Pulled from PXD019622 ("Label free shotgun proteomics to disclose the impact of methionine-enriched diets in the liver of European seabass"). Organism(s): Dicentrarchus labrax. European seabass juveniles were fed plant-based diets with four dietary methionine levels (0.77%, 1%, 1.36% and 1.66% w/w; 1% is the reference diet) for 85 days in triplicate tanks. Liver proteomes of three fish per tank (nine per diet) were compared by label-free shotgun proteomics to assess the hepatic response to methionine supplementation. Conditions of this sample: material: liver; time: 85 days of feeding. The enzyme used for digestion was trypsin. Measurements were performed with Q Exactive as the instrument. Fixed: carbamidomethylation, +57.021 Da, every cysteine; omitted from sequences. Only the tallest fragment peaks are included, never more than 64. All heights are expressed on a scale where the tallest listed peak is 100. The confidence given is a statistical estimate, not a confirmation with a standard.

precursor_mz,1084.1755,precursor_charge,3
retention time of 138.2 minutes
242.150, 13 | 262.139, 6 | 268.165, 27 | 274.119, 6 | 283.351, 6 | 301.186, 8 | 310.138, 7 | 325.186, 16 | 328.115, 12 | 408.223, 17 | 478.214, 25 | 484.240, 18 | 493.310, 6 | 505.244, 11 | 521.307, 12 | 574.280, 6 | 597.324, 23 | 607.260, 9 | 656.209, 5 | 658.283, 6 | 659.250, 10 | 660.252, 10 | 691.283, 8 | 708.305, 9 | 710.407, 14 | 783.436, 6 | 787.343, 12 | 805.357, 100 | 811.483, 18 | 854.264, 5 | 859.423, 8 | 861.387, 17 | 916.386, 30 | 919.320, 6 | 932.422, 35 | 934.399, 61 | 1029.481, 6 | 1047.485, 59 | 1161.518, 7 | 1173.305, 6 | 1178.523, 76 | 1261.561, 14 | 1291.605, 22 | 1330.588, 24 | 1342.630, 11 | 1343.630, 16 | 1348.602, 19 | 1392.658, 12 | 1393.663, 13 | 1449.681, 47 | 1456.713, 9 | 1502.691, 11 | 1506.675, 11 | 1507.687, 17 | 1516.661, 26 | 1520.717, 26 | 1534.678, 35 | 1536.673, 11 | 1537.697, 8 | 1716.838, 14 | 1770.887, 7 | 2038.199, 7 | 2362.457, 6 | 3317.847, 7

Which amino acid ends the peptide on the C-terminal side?
K, that is, lysine.

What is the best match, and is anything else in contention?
{"LQDYGFHAPTMSWPVAGTLMIEPTESEDK": "almost certain"}

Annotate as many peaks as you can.
b2+ at 242.150, y2+ at 262.139, int. PVA at 268.165, int. SW at 274.119, int. PVAG at 325.186, y4+ at 478.214, y5+ at 607.260, int. PTESED at 659.250, y6-NH3+ at 691.283, y6+ at 708.305, y7-H2O+ at 787.343, y7+ at 805.357, b7+ at 861.387, y8-H2O+ at 916.386, b8+ at 932.422, y8+ at 934.399, b9+ at 1029.481, y9+ at 1047.485, y10+ at 1178.523, b11+ at 1261.561, y11+ at 1291.605, b12-H2O+ at 1330.588, b12+ at 1348.602, y12+ at 1392.658, y12+ 13C at 1393.663, y13+ at 1449.681, y14-H2O+ at 1502.691, a13+ at 1506.675, a13+ 13C at 1507.687, b13-H2O+ at 1516.661, y14+ at 1520.717, b13+ at 1534.678, y16+ at 1716.838

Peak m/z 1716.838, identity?
For m/z 1716.838, the assignment is y16+: the last 16 residues (PVAGTLMIEPTESEDK), charge 1+.

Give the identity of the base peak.
Peak at m/z 805.357, assigned y7+: the last 7 residues (PTESEDK), charge 1+.